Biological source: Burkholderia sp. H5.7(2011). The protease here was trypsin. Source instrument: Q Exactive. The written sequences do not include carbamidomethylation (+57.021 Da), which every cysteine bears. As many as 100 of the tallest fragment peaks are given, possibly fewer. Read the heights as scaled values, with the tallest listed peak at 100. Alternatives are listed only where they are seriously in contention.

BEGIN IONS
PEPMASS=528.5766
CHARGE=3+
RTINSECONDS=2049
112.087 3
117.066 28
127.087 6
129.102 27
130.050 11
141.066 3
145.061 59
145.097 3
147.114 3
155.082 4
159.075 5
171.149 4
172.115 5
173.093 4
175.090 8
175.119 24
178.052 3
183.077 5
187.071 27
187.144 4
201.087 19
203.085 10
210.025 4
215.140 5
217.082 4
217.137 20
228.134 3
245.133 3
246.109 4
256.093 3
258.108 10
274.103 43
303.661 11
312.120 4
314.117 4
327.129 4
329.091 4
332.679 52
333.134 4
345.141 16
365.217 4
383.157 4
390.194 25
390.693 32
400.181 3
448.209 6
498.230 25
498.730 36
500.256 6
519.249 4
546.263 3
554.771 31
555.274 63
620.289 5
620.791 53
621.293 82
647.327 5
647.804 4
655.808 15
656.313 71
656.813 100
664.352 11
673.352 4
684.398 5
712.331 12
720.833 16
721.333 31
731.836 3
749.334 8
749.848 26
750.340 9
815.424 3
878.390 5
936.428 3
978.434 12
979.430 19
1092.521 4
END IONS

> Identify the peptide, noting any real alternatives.
SGEAMITDDFGRER, very high

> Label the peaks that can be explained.
175.119 -> y1 | 664.352 -> y5 | 332.679 -> y5++ | 390.194 -> y6++ | 498.230 -> y8++ | 554.771 -> y9++ | 620.289 -> y10++ | 655.808 -> y11++ | 145.061 -> b2 | 274.103 -> b3 | 345.141 -> b4 | 500.256 -> y4-NH3 | 647.327 -> y5-NH3 | 978.434 -> y8-NH3 | 546.263 -> y9-NH3++ | 256.093 -> b3-H2O | 327.129 -> b4-H2O | 117.066 -> a2 | 246.109 -> a3 | 258.108 -> internal GEA | 112.087 -> immonium R-NH3

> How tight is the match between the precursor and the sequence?
A theoretical m/z of 528.5755 puts the error at +2.1 ppm.

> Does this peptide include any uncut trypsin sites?
1 left uncut: after R12.

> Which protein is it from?
DNA-directed RNA polymerase subunit beta' (rpoC, A0A2S8I1R0, Burkholderia cepacia), residues 985 to 998.